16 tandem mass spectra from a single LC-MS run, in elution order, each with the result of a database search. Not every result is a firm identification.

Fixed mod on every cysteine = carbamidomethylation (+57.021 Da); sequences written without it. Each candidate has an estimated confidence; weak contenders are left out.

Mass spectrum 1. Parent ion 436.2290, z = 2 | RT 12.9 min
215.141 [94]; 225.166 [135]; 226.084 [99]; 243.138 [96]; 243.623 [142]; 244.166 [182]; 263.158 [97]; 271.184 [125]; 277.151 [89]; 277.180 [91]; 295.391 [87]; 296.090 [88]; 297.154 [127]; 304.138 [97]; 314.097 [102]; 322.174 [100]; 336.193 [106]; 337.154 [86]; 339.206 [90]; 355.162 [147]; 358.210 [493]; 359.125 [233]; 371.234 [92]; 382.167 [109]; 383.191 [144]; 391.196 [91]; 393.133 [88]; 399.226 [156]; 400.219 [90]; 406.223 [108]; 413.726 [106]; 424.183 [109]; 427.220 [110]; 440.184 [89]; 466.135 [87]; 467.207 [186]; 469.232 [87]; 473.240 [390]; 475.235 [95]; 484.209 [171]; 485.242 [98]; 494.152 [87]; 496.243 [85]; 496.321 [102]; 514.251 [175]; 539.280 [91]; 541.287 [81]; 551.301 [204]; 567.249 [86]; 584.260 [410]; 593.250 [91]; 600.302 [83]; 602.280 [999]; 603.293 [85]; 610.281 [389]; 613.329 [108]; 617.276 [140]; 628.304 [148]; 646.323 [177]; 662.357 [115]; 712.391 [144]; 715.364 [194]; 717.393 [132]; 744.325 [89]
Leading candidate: (+27.99)-KLEDNPK (80%) / K(+27.99)LEDNPK (10%)
The peaks do not settle the modification site.
Annotated peaks, taking the likeliest candidate:
- y5, 602.28
- y3, 358.21
- y4, 473.24
- b5-H2O, 610.28
- y6, 715.36
- y2, 244.17
- b4, 514.25
- b3, 399.23
- a3, 371.23
- b4-H2O, 496.24

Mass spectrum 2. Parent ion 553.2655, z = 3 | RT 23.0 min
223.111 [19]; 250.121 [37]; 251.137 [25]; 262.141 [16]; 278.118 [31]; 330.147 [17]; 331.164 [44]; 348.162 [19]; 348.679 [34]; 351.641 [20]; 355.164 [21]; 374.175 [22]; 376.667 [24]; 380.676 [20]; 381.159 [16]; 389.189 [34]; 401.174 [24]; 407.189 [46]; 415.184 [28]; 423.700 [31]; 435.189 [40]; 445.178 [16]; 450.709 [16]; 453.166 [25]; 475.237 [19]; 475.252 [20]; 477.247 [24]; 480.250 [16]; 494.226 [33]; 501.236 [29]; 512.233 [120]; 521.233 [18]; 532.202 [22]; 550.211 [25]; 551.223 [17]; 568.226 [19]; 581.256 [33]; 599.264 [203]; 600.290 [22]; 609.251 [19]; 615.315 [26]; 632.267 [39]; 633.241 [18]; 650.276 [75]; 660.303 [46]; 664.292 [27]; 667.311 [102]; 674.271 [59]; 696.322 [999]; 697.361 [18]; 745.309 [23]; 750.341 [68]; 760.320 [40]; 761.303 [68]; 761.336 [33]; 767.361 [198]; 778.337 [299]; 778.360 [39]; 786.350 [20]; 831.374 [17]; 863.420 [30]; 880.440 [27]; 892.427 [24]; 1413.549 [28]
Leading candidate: NYKDEQIAPSYSS(+27.99)K (75%) / NYKDEQIAPSYS(+27.99)SK (10%)
The peaks do not settle the modification site.
Annotated peaks, taking the likeliest candidate:
- y6, 696.32
- b6, 778.34
- y5, 599.26
- y7, 767.36
- y4, 512.23
- b5, 650.28
- y7-NH3, 750.34
- b6-NH3, 761.30
- y3-H2O, 331.16
- internal PSYS, 435.19
- b6-H2O, 760.32
- b5-H2O, 632.27
- a2, 250.12
- b3-NH3, 389.19
- y4-H2O, 494.23
- y5-H2O, 581.26
- b2, 278.12
- y8-NH3, 863.42
- y8, 880.44
- internal PSYSS(+27.99), 550.21
- b4, 521.23
- b5-NH3, 633.24
- y2, 262.14
- b6-NH3²⁺, 381.16

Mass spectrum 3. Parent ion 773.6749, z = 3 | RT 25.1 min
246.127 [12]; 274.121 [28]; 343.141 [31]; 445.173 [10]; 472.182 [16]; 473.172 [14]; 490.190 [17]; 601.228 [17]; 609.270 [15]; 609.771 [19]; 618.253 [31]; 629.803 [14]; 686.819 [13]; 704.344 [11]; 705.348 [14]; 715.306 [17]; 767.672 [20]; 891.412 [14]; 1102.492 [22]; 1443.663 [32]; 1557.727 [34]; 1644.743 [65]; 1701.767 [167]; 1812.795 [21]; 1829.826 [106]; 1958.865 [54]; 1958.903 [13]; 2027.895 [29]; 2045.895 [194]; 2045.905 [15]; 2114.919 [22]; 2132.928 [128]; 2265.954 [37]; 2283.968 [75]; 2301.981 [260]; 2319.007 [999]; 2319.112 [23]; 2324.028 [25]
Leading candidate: WSSEQGSNANRPE(+14.02)GEGTWANK (20%) / WSSEQGSNANRPEGE(+14.02)GTWANK (15%)
The peaks do not settle the modification site.
Annotated peaks, taking the likeliest candidate:
- p, 2319.01
- y16, 1701.77
- y20, 2132.93
- y17, 1829.83
- y15, 1644.74
- y14, 1557.73
- y13, 1443.66
- b5, 618.25
- b3-H2O, 343.14
- y19-H2O, 2027.90
- b2, 274.12
- y20-H2O, 2114.92
- y10, 1102.49
- y17-NH3, 1812.80
- p-H2O³⁺, 767.67
- b11²⁺ iso1, 609.77
- b4, 490.19
- b5-NH3, 601.23
- b4-H2O, 472.18
- b11²⁺, 609.27
- y19, 2045.91
- y11²⁺, 629.80
- y18, 1958.90
- y12²⁺, 686.82
- a2, 246.13

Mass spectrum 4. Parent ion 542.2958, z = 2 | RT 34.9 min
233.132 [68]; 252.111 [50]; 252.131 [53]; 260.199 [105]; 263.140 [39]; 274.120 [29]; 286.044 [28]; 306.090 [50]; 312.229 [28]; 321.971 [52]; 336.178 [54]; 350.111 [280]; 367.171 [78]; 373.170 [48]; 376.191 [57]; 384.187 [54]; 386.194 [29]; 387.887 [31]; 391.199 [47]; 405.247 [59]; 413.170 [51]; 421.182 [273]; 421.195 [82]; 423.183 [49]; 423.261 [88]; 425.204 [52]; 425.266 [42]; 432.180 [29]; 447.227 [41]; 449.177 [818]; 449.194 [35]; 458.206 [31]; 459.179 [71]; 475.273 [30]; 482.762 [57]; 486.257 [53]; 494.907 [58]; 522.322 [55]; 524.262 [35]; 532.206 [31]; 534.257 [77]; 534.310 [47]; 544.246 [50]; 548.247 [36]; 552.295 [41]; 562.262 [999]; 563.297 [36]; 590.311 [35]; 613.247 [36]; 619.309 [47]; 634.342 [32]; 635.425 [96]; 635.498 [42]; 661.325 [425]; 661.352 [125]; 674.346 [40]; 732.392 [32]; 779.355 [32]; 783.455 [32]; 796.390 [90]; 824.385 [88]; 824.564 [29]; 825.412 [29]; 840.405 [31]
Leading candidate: D(-18.01)DHVLVYLK (30%) / D(-18.01)DHVIVYLK (30%) / DD(-18.01)HVLVYLK (30%)
Annotated peaks, taking the likeliest candidate:
- b5, 562.26
- b4, 449.18
- b6, 661.33
- b3, 350.11
- a4, 421.18
- y2, 260.20
- y5, 635.43
- y3, 423.26
- b7, 824.39
- y3-H2O, 405.25
- y4, 522.32
- b5-H2O, 544.25
- internal VY, 263.14
- internal VLV, 312.23

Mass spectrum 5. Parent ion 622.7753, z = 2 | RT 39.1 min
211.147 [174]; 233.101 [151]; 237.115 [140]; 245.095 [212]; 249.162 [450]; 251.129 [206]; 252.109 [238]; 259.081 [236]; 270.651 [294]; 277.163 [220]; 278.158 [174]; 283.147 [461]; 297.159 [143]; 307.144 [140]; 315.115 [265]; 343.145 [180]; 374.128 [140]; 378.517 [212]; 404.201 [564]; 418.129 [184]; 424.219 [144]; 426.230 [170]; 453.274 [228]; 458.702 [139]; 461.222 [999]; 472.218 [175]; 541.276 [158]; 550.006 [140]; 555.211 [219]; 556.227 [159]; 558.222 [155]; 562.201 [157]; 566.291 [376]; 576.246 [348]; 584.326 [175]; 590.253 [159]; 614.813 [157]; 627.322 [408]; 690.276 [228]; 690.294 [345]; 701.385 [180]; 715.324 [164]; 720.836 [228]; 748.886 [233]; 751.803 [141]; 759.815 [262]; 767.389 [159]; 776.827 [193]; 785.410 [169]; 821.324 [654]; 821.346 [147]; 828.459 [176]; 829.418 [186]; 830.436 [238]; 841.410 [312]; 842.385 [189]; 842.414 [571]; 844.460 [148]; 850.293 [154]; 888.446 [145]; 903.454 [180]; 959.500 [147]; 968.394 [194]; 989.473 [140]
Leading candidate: LYFMNN(+0.98)GPCK (99%)
Annotated peaks:
- y4, 461.22
- y7, 821.32
- y3, 404.20
- a2, 249.16
- y5, 576.25
- y6, 690.29
- internal GPC, 315.12
- y8, 968.39
- internal YFMN, 556.23
- b3, 424.22
- y2, 307.14

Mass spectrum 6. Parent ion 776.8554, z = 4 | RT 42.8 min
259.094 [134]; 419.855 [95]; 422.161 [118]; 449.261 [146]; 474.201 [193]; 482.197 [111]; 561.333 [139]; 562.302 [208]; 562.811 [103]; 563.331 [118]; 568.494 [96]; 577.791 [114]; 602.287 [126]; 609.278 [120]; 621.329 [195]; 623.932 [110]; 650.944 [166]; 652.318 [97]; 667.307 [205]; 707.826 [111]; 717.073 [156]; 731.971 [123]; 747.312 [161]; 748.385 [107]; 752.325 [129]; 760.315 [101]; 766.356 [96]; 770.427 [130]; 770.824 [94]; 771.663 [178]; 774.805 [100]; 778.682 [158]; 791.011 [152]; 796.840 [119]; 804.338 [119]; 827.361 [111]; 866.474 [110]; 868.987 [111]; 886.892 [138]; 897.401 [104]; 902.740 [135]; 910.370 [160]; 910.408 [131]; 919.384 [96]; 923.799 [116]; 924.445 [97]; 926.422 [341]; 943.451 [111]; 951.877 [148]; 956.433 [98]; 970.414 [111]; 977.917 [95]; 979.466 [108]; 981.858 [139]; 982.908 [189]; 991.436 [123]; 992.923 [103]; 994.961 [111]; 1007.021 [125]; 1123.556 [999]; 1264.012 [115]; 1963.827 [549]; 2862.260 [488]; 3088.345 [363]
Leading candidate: not identified

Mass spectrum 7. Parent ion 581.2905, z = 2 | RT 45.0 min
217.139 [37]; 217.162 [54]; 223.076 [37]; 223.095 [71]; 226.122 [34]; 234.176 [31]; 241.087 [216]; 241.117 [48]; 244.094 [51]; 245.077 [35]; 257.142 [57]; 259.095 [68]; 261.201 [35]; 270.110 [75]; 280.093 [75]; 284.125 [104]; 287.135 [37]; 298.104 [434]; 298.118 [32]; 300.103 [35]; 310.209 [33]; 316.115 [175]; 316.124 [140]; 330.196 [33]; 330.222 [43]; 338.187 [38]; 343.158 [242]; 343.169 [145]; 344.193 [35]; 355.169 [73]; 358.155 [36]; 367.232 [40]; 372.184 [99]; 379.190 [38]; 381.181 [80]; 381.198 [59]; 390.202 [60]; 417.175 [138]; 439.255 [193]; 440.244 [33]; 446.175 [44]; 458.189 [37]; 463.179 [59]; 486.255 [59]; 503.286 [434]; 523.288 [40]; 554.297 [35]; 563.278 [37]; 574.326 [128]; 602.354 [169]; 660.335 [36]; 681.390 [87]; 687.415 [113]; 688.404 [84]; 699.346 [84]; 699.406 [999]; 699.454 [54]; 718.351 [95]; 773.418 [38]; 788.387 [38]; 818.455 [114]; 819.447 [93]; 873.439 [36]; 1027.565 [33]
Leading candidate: (+27.99)-ETGFPVIENK (90%)
Annotated peaks:
- y6, 699.41
- b3-H2O, 298.10
- y4, 503.29
- b2-H2O, 241.09
- internal PVIE, 439.26
- b3, 316.12
- y5, 602.35
- y6-H2O, 681.39
- b2, 259.10
- y3, 390.20
- b4, 463.18
- y4-NH3, 486.26
- internal EN, 244.09

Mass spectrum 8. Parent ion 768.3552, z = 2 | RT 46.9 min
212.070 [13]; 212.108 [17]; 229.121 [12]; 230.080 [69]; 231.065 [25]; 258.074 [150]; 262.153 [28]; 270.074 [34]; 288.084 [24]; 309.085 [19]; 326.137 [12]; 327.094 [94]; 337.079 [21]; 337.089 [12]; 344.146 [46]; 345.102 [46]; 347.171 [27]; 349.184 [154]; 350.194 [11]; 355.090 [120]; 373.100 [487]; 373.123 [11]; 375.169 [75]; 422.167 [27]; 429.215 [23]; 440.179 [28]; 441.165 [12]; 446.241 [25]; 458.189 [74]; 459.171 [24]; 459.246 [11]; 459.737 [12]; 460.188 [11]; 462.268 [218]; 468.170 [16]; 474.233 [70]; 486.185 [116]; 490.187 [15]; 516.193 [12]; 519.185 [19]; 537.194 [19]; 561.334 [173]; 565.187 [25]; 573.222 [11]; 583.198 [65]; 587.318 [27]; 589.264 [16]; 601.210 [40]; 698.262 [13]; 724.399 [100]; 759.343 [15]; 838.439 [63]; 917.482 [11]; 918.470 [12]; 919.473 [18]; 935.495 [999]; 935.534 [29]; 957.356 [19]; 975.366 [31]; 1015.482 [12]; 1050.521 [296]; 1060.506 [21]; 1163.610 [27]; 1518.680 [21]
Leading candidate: (+27.99)-GGDDLDPNYVLSSR (45%) / (+27.99)-GGDDLDPNYVISSR (45%)
These differ only by I and L, which have the same mass.
Annotated peaks, taking the likeliest candidate:
- y8, 935.50
- b4, 373.10
- y9, 1050.52
- y4, 462.27
- y5, 561.33
- y3, 349.18
- b3, 258.07
- b4-H2O, 355.09
- b5, 486.19
- y6, 724.40
- internal PNY, 375.17
- a5, 458.19
- internal PNYV, 474.23
- a3, 230.08
- b6-H2O, 583.20
- y7, 838.44
- a4, 345.10
- internal DDL, 344.15
- b6, 601.21
- b9, 975.37
- y2, 262.15
- internal PNYVL, 587.32
- y10, 1163.61
- internal GDD, 288.08
- internal DDLD, 459.17
- b9-H2O, 957.36
- b5-H2O, 468.17
- p-H2O²⁺, 759.34
- b7, 698.26
- y8-NH3, 918.47
- internal DL, 229.12
- y8-NH3²⁺, 459.74
- y8-H2O, 917.48
- y8-H2O²⁺, 459.25

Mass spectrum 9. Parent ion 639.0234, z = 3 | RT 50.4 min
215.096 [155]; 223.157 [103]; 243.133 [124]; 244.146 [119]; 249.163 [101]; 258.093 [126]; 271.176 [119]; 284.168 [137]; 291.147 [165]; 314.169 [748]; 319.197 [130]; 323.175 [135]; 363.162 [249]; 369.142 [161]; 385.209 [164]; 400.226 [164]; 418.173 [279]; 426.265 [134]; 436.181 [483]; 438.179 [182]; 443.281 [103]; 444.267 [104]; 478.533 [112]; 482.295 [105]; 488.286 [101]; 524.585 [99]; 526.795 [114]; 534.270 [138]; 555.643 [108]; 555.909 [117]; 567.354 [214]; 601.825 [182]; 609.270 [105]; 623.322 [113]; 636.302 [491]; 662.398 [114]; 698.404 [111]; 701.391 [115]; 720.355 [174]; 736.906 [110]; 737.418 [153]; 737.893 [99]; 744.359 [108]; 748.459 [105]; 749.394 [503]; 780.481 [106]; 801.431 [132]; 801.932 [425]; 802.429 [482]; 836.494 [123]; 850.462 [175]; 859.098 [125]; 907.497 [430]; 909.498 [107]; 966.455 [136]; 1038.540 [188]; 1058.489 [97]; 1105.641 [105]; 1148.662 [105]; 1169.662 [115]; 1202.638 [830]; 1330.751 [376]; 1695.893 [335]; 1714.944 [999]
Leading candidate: no peptide assigned

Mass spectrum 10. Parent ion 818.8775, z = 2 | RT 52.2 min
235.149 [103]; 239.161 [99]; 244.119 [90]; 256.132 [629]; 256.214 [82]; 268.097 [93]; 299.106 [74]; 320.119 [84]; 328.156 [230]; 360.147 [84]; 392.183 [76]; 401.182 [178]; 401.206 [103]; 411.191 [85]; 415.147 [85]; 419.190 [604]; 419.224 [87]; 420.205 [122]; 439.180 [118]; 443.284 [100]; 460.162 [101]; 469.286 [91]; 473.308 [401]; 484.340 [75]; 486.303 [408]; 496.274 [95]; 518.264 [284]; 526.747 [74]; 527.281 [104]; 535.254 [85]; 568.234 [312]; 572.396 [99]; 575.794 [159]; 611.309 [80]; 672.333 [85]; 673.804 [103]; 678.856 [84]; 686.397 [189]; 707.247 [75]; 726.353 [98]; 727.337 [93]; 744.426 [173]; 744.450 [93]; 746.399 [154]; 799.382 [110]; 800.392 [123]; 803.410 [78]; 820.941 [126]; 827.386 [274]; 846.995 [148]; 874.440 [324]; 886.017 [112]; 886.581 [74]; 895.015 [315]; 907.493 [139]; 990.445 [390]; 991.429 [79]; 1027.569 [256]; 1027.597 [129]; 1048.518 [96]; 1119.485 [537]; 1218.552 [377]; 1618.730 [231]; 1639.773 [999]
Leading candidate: (+27.99)-VQYVEYTDDTFTK (85%)
Annotated peaks:
- b2, 256.13
- b3, 419.19
- y9, 1119.49
- y8, 990.45
- y10, 1218.55
- b4, 518.26
- y7, 827.39
- b3-H2O, 401.18
- y4, 496.27
- y5, 611.31
- internal YVE, 392.18

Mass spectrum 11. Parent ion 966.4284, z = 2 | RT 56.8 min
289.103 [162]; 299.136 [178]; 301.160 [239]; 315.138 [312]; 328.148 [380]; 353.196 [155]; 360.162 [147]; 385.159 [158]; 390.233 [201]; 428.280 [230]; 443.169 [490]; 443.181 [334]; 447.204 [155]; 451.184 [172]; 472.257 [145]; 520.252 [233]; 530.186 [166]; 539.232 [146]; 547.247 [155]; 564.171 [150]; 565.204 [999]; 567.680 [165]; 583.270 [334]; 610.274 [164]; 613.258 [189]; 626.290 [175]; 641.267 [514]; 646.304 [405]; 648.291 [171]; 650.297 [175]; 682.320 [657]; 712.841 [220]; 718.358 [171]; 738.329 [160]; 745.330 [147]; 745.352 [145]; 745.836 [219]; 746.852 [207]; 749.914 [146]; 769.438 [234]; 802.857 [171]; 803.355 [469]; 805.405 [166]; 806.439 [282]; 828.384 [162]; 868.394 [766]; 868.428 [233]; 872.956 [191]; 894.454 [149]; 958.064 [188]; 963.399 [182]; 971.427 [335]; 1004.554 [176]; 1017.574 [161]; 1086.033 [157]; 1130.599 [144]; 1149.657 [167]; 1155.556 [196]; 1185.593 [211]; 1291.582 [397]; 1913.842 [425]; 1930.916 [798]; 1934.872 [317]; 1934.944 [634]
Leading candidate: (+27.99)-EGIDPTPYYWYTDQR (40%)
Annotated peaks:
- y6, 868.39
- y5, 682.32
- b6, 641.27
- y9, 1291.58
- b3, 328.15
- b4, 443.18
- y12²⁺, 802.86
- b7, 738.33
- y11²⁺, 745.35

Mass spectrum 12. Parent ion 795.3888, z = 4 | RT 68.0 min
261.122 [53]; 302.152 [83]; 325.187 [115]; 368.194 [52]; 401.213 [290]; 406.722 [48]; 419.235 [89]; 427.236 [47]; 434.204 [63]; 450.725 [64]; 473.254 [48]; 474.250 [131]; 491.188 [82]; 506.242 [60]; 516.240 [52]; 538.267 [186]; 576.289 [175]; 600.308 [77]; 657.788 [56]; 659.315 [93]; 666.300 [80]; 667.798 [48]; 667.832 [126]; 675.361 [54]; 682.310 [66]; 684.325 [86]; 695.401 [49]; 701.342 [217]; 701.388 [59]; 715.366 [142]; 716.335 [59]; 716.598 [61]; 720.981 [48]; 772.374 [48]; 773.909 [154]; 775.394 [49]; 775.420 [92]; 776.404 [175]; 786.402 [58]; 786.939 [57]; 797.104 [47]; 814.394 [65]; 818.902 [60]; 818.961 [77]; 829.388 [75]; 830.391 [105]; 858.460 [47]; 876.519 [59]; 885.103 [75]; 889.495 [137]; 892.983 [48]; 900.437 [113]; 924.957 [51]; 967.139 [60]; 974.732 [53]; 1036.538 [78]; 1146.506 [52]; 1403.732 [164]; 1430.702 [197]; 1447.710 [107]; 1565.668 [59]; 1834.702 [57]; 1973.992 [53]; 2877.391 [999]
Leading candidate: unknown

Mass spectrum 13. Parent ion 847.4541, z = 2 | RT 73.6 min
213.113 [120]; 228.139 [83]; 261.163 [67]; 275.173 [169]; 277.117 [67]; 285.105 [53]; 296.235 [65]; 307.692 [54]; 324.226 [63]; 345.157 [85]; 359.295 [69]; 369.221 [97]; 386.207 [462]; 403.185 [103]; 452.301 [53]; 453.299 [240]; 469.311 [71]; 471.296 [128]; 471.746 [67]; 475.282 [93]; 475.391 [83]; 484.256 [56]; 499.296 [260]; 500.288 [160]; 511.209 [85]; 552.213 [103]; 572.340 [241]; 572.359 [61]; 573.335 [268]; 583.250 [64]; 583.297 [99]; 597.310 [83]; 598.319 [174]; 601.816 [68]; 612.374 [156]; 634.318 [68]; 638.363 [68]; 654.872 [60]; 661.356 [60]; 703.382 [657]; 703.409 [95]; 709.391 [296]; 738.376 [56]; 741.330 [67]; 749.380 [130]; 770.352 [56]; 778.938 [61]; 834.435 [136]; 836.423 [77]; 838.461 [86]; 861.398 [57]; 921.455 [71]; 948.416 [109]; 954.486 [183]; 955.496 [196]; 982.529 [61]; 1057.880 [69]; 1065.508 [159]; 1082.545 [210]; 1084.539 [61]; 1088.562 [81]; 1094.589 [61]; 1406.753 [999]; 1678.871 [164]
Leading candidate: (+27.99)-LFPLIQNMHPSLAGK (90%)
Annotated peaks:
- y13²⁺, 703.38
- b3, 386.21
- y7, 709.39
- b4, 499.30
- y6, 572.34
- y10, 1082.55
- y9 iso1, 955.50
- y9, 954.49
- y11²⁺, 598.32
- y3, 275.17
- y10-NH3, 1065.51
- b5, 612.37
- a4, 471.30
- y5, 475.28
- p-H2O²⁺, 838.46
- internal QNMH, 511.21
- b10-NH3²⁺, 601.82
- a2, 261.16
- internal PLI, 324.23

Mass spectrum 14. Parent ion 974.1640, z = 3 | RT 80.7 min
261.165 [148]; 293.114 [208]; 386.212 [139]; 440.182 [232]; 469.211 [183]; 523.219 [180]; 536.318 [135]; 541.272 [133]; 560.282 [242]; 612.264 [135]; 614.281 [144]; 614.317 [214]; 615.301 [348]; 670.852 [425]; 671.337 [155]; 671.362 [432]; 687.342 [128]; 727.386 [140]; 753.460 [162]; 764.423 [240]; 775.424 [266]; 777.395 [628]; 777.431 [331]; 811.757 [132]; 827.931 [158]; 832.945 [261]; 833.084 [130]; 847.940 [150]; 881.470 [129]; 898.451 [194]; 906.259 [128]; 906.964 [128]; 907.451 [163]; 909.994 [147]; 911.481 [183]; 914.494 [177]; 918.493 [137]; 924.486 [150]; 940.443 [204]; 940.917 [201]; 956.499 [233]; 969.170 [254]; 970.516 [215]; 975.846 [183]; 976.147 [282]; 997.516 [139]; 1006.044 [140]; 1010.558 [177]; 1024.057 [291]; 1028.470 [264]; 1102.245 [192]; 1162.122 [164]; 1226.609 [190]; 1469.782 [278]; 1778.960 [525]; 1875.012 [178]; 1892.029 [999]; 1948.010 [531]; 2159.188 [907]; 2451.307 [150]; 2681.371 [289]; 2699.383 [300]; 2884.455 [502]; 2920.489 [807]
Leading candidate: HSLYYIYTALSRPVDLPGIYEFTAM (70%)
Annotated peaks:
- b6, 777.40
- y9, 1028.47
- b14²⁺, 832.95
- b7, 940.44
- b21²⁺, 1226.61
- y4, 469.21
- b16-H2O, 1875.01
- b20²⁺, 1162.12

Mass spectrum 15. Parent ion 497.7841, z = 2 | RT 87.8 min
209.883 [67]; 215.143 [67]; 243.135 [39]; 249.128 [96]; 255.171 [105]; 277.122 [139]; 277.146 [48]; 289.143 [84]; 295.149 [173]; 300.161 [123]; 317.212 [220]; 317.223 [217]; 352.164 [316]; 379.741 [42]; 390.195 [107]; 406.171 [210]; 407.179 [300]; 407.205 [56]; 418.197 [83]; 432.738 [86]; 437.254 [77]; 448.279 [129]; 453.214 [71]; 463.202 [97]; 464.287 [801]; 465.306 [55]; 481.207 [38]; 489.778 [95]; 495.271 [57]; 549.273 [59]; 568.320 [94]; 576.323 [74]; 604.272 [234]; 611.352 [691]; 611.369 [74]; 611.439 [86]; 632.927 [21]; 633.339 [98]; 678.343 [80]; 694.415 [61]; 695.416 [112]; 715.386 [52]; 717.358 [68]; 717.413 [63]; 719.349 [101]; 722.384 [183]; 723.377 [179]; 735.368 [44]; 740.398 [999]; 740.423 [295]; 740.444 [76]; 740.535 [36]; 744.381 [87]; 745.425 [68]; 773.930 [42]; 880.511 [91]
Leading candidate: (+27.99)-ILEFFGLK (80%)
Annotated peaks:
- y6, 740.40
- y4, 464.29
- y5, 611.35
- internal FFG, 352.16
- y3, 317.22
- y6-H2O, 722.38
- y6-NH3, 723.38
- b2, 255.17
- b5, 678.34
- b6-H2O, 717.36
- b6, 735.37
- internal LE, 243.14
- internal EFFG, 481.21

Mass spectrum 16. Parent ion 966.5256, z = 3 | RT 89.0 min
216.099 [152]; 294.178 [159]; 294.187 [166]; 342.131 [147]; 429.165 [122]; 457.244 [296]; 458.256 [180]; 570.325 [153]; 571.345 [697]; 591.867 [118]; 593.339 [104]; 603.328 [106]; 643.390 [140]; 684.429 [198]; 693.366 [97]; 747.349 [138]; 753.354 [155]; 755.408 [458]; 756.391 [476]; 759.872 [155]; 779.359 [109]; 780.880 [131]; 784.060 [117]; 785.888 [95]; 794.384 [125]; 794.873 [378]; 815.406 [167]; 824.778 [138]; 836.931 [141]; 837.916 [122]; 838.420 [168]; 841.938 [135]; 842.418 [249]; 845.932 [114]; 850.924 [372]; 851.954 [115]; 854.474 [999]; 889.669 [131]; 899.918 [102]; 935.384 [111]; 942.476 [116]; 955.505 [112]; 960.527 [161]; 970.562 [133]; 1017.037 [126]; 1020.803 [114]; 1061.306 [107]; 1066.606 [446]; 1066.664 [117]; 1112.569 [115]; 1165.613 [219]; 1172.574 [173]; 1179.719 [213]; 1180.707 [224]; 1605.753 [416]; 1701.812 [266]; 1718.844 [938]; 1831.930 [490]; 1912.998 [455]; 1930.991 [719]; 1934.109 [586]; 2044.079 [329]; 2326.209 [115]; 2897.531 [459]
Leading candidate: GLIKEPLKSVDPNMAVMLLNYLYFK via the M+1 peak (30%) / GLIKEPLKSVDPN(+0.98)MAVMLLNYLYFK (10%)
Deamidation and a 13C precursor both add about 1 Da.
Annotated peaks, taking the likeliest candidate:
- y16, 1930.99
- y15, 1831.93
- y16-H2O, 1913.00
- y3, 457.24
- b11, 1180.71
- y7, 960.53
- y2, 294.18
- y4, 570.33

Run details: Experimental condition: extract: PBS wash with protease inhibitors. Protease used: trypsin. What were the spectra measured on? timsTOF Pro.